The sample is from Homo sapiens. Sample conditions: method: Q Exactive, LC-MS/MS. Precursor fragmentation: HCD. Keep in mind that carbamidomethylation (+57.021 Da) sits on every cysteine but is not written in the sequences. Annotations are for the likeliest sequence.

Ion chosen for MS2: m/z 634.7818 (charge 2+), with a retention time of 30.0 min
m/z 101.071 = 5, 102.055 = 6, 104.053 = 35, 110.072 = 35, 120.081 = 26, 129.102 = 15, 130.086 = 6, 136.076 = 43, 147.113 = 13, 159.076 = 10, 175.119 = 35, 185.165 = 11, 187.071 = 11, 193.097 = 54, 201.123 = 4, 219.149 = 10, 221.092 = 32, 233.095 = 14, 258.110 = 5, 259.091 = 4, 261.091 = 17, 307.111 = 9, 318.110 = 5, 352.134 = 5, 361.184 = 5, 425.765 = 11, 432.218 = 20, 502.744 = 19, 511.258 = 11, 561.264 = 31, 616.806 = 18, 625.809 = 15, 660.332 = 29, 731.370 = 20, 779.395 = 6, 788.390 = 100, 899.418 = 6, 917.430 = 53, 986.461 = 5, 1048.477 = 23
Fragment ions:
175.12 y1 +R
361.18 y3 +GE
432.22 y4 +A
561.26 y5 +E
660.33 y6 +V
731.37 y7 +A
788.39 y8 +G
917.43 y9 +E
1048.48 y10 +M
221.09 b2 +GY
352.13 b3 +M
899.42 y9-H2O
193.10 a2
159.08 internal-EG-CO
187.07 internal-EG
233.10 internal-ME-CO
258.11 internal-EGA
261.09 internal-ME
318.11 internal-MEG
102.06 E immonium
104.05 M immonium
136.08 Y immonium
Rank 1: GYMEGAVEAGER
Confidence: 99%
PTMs: none
Theoretical neutral mass: 1267.5503 Da
Matched intensity: 71%
Residues the ladder does not order: G1-Y2, G10-E11